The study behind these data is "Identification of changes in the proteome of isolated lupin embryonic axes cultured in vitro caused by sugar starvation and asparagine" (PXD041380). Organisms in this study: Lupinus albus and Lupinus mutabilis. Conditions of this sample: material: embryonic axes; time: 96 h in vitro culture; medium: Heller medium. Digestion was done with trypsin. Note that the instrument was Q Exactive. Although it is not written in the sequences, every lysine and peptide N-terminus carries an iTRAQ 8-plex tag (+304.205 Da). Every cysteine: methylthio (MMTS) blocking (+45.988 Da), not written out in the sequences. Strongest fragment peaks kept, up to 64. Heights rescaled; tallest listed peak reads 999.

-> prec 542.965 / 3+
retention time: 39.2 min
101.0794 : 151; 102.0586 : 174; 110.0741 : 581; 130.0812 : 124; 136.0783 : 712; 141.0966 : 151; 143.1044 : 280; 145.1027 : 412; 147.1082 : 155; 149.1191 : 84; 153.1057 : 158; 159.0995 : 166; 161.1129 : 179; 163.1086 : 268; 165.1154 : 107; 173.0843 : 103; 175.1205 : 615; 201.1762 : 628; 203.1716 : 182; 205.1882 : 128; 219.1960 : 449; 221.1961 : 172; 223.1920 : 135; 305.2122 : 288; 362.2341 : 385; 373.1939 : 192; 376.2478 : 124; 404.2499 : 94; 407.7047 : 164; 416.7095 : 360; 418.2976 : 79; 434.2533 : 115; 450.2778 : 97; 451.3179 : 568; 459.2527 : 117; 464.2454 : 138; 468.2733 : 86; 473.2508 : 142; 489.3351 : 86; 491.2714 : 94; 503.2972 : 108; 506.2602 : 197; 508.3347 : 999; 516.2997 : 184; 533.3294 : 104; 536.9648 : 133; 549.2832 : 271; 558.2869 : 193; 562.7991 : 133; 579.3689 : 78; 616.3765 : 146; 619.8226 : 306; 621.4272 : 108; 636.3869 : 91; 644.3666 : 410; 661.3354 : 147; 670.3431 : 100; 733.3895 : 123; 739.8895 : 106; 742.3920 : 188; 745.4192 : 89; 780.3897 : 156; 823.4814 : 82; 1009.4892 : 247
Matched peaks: 136.0783 imm. Y, 175.1205 y1, 305.2122 intact tag, 468.2733 b1, 503.2972 y4, 506.2602 b5^2+, 536.9648 prec-18^3+, 562.7991 b6^2+, 616.3765 y5, 619.8226 b7^2+, 661.3354 b8-18^2+, 670.3431 b8^2+, 745.4192 y6
Candidate: YREEELNTLR (prob. 0.99)
Modified residues: only the fixed ones
Formula: C63[13C]7H115N20[15N]O23
Calculated monoisotopic mass: 1625.8680 Da
Neutral mass: 1625.873 Da
Order taken from the database: R2-E4